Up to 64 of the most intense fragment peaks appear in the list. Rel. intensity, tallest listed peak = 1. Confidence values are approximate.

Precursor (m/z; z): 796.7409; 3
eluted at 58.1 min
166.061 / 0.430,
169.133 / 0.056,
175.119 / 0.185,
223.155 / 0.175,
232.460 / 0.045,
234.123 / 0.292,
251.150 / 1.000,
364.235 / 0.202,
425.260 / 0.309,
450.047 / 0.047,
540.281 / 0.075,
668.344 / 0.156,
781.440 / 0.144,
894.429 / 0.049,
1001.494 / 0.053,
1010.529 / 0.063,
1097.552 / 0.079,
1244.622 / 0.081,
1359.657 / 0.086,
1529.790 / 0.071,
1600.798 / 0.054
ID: IHIATDHAGLDFSTQLQDHLR
Match probability: 99%
Mass error: +1.1 ppm | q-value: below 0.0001 | Residues the ladder does not order: I1-H2, A4-H7, G9-L10, T14-Q15, H19-L20
Peak labels: 251.150 is b2 | 425.260 is y3 | 364.235 is b3 | 175.119 is y1 | 223.155 is a2 | 668.344 is y5 | 781.440 is y6 | 1359.657 is y11 | 1244.622 is y10 | 1097.552 is y9 | 540.281 is y4 | 1529.790 is y13 | 1010.529 is y8 | 1600.798 is y14

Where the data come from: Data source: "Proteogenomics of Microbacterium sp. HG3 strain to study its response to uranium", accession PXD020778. Taxonomy: Microbacterium sp. The sample: strain: HG3. Protein cleavage by trypsin. The data come from Q Exactive HF.